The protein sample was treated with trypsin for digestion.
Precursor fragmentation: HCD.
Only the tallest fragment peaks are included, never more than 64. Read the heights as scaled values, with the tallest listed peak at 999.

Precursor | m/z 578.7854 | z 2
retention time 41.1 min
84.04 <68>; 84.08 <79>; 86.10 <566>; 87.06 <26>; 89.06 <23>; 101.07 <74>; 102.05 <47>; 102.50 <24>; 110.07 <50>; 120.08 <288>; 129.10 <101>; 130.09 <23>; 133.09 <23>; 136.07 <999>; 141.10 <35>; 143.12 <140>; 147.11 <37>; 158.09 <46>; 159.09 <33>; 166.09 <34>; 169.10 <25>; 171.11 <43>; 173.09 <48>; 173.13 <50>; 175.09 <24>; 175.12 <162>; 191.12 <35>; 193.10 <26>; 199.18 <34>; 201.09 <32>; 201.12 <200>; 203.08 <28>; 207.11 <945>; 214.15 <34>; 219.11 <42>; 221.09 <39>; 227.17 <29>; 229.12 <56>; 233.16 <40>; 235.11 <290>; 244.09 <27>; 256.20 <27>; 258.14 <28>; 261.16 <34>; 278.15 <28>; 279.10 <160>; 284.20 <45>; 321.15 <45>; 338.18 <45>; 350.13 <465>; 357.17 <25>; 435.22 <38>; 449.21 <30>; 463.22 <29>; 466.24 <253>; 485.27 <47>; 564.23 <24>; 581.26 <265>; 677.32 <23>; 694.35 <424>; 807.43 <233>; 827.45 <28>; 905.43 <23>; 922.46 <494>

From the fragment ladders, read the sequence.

The precursor ion at m/z 578.7854 carries charge 2+, so its neutral mass is 1155.556 Da.

y fragments, read from the C-terminus, starting with one water and one proton (19.018):
y1 175.12: +156.10 = R
y2 338.18: +163.06 = Y
y3 466.24: +128.06 = Q
y4 581.26: +115.02 = D
y5 694.35: +113.09 = L/I
y6 807.43: +113.08 = L/I
y7 922.46: +115.03 = D
End of the y ladder to MH+: 234.10 = possibly A + Y, or F + S, or H + P (order not shown)

b ladder, starting at 1.007 for a proton, read from the N-terminus:
b2 235.11: +234.10 = possibly A + Y, or F + S, or H + P (order not shown)
b3 350.13: +115.02 = D
b4 463.22: +113.09 = L/I

Result: {234.10}DLLDQYR, incomplete where a mass is shown. Each L may be isoleucine.

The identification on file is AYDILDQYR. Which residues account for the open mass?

234.10 = AY (calculated 234.100)
Calculated mass 1155.556 Da; observed 1155.556 Da.

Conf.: high, 99%
Peak annotations:
* 84.04 = imm Q-NH3
* 86.10 = imm L/I
* 101.07 = imm Q
* 136.07 = imm Y
* 158.09 = y1-NH3
* 175.12 = y1
* 199.18 = int. IL-CO
* 201.12 = int. DI-CO
* 207.11 = a2
* 227.17 = int. IL
* 229.12 = int. DI
* 235.11 = b2
* 244.09 = int. DQ
* 279.10 = int. YD
* 321.15 = y2-NH3
* 338.18 = y2
* 350.13 = b3
* 357.17 = int. LDQ
* 435.22 = a4
* 449.21 = y3-NH3
* 463.22 = b4
* 466.24 = y3
* 581.26 = y4
* 677.32 = y5-NH3
* 694.35 = y5
* 807.43 = y6
* 905.43 = y7-NH3
* 922.46 = y7